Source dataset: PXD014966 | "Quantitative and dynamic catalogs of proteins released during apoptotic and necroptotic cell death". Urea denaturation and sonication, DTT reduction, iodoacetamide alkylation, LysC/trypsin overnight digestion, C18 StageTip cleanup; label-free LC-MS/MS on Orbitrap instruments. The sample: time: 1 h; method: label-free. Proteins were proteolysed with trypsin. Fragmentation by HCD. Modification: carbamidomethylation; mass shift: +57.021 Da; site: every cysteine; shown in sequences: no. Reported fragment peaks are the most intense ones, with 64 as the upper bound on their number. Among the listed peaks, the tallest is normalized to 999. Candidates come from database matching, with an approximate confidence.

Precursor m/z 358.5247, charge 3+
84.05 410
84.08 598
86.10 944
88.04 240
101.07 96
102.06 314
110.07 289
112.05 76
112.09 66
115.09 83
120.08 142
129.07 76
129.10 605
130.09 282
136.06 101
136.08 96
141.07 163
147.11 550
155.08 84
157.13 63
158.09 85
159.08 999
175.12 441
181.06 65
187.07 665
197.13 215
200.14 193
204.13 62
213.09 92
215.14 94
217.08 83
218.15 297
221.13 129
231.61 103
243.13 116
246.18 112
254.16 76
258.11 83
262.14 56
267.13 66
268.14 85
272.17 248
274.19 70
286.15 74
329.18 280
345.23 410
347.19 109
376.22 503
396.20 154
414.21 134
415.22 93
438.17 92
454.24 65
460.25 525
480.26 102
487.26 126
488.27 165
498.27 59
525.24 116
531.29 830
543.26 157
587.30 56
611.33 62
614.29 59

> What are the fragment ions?
147.11 -> y1, 218.15 -> y2, 347.19 -> y3, 286.15 -> b2, 414.21 -> b3, 543.26 -> b4, 614.29 -> b5, 129.10 -> y1-H2O, 130.09 -> y1-NH3, 200.14 -> y2-H2O, 329.18 -> y3-H2O, 268.14 -> b2-H2O, 396.20 -> b3-H2O, 525.24 -> b4-H2O, 102.06 -> a1, 84.05 -> imm(E-H2O), 84.08 -> imm(K-NH3), 86.10 -> imm(L/I), 101.07 -> imm(Q), 112.09 -> imm(R-NH3)

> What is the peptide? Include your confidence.
ERQEALEAK (firm)